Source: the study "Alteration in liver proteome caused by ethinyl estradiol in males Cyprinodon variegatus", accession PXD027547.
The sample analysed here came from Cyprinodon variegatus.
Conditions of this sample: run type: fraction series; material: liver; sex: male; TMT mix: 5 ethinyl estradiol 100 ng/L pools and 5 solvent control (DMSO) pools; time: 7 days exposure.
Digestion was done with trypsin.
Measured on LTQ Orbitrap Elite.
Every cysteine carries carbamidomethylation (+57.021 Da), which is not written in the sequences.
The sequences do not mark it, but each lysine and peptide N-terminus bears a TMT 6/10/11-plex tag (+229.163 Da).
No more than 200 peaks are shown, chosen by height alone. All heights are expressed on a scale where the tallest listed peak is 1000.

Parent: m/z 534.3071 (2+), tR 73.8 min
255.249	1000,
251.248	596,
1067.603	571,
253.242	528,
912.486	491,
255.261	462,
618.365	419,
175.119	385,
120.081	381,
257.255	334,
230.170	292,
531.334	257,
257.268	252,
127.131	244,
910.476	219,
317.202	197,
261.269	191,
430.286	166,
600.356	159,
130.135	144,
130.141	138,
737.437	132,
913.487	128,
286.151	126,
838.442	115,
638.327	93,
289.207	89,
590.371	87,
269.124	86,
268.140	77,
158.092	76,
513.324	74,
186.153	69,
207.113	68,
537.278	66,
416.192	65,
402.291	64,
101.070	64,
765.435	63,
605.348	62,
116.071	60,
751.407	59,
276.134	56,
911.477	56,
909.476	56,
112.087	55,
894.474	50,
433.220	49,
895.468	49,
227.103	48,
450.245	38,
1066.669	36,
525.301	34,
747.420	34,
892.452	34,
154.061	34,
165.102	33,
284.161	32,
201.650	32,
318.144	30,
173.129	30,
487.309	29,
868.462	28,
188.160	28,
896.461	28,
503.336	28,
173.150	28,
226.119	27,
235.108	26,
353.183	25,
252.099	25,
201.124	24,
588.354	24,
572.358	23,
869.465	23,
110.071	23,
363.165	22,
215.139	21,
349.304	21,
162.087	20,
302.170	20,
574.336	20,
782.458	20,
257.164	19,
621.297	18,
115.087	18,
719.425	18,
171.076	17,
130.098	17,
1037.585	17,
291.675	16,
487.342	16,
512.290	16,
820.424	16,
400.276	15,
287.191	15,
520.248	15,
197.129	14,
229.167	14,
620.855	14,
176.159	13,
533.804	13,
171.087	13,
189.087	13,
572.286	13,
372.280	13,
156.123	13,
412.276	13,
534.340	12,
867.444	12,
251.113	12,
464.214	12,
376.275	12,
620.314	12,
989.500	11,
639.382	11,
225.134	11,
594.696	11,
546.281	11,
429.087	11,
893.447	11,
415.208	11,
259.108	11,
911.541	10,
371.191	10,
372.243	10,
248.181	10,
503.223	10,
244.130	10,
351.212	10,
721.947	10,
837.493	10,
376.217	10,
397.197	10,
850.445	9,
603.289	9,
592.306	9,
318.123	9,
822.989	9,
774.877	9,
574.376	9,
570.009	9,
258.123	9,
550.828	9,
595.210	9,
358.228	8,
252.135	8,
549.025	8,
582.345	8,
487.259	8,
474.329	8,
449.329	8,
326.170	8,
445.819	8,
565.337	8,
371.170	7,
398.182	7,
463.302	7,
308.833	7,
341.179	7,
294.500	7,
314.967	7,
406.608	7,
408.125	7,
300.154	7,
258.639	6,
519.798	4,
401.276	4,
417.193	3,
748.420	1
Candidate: SITSFQR
Posterior probability: 0.99
Calculated monoisotopic mass: 1066.5974 Da
Cleavages seen: 6 of 6
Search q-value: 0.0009
Neutral mass: 1066.600 Da
Fragment assignments: precursor 1067.603, b(4) 618.365, y(1) 175.119, immonium F 120.081, cleaved tag 230.170, b(3) 531.334, reporter 127.131, b(1) 317.202, b(2) 430.286, b(4)-H2O 600.356, reporter 130.135, reporter 130.141, a(5) 737.437, y(2)-NH3 286.151, y(5) 638.327, a(1) 289.207, a(4) 590.371, y(1)-NH3 158.092, b(3)-H2O 513.324, y(4) 537.278, a(2) 402.291, immonium Q 101.070, b(5) 765.435, y(6) 751.407, immonium R-NH3 112.087, y(3)-NH3 433.220, y(3) 450.245, precursor-H2O++ 525.301, b(5)-H2O 747.420, int ITS-H2O 284.161, a(3) 503.336, int SFQ 363.165, int ITS 302.170, y(5)-NH3 621.297, y(4)-NH3 520.248, b(2)-H2O 412.276, int TSFQ 464.214, y(5)-H2O 620.314, b(5)-H2O isotope 748.420